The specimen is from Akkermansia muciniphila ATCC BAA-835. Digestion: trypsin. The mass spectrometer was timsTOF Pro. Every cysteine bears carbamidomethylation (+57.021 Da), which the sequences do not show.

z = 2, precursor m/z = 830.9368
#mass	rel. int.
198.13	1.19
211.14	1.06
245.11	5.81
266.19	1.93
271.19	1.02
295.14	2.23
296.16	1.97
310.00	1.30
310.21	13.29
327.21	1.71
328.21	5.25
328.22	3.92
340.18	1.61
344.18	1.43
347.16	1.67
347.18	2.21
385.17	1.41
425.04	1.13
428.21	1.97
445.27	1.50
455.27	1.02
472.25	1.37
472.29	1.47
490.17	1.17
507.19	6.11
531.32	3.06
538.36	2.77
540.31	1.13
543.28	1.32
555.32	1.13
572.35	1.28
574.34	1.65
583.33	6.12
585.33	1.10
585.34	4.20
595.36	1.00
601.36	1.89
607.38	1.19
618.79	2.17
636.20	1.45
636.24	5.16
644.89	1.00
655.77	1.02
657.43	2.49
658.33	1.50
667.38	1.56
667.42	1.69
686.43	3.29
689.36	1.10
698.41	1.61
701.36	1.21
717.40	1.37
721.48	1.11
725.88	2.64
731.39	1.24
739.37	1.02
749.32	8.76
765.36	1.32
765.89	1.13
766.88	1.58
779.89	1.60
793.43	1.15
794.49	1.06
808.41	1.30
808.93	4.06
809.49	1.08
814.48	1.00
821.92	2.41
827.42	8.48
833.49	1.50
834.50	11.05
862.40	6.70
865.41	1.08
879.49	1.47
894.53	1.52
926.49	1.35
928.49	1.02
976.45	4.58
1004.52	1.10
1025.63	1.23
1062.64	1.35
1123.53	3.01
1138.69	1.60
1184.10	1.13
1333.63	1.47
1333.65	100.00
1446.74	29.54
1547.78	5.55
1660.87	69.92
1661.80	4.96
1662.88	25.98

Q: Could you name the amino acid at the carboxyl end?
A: Arginine, R.

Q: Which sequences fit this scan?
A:
1) LTLPIFNLLECGDR (confidence 99%)

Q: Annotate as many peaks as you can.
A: LP internal (211.14), b3-H2O (310.21), b3 (328.22), PIFN internal (472.25), y4-NH3 (490.17), y4 (507.19), b5 (538.36), y5 (636.24), y11-H2O^2+ (658.33), b6-H2O (667.42), y6 (749.32), y13-NH3^2+ (765.89), precursor-H2O^2+ (821.92), y7 (862.40), b8-H2O (894.53), y8 (976.45), b9 (1025.63), y9 (1123.53), y11 (1333.65), y12 (1446.74), y13 (1547.78), precursor (1660.87)

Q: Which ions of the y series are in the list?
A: y4, y5, y6, y7, y8, y9, y11, y12 and y13.

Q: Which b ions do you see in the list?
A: b3, b5 and b9.

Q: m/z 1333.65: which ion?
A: The ion y11 gives the peak at m/z 1333.65; it corresponds to the last 11 residues (PIFNLLECGDR), charge 1+.

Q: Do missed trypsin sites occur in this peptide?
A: The peptide contains none.